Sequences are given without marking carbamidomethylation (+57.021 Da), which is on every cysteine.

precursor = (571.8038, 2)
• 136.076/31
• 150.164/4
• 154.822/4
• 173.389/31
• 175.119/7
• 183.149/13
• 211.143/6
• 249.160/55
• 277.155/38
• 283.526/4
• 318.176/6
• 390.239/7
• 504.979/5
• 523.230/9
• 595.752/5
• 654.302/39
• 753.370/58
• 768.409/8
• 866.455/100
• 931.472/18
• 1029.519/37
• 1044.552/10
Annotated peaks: no ion series assigned
Top candidate: no confident match

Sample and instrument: The biological source of the sample is Ferrimicrobium acidiphilum DSM 19497. Sample conditions: run type: fraction series; strain: DSM 19497; material: cells; fraction: basic reverse phase fraction 07. Digestion was done with trypsin. Instrument: Orbitrap Fusion, HCD.